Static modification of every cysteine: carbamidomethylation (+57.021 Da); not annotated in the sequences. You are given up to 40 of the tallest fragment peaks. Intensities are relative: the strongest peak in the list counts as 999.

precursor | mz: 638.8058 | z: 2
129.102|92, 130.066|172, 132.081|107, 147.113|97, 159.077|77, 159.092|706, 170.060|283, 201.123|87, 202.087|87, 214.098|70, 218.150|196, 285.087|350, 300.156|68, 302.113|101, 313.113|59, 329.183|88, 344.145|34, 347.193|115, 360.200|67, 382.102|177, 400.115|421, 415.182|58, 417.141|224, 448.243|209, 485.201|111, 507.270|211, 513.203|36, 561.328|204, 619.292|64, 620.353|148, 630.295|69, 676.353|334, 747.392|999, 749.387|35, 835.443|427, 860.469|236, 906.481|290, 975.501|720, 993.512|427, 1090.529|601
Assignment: WDDIADLTEAK - secure, 99%
Formula: C56H85N13O21; Explained intensity: 59%; Backbone bonds with an ion: 10 of 10; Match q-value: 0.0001; Protein: Katanin p60 ATPase-containing subunit A1 (LOC113499208, A0A7E5W585); Organism: Trichoplusia ni; Stretches of unproven order: none
Ion assignments: 147.113 y1; 218.150 y2; 347.193 y3; 448.243 y4; 561.328 y5; 676.353 y6; 747.392 y7; 860.469 y8; 975.501 y9; 1090.529 y10; 302.113 b2; 417.141 b3; 129.102 y1-H2O; 201.123 y2-NH3; 329.183 y3-H2O; 630.295 precursor-NH3²⁺; 300.156 internal DIA; 344.145 internal DDI; 415.182 internal DDIA; 159.092 imm(W)

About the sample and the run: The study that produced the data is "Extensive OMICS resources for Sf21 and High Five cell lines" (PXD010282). The study covers Spodoptera frugiperda and Trichoplusia ni. Recorded for this sample: strain: High Five; material: cells; extract: tryptic peptides, high pH reversed-phase prefractionated; method: MaxQuant Andromeda peak list, HCD FTMS. The digestion used trypsin. Fragment m/z values are singly charged equivalents where a charge could be assigned, and as recorded otherwise.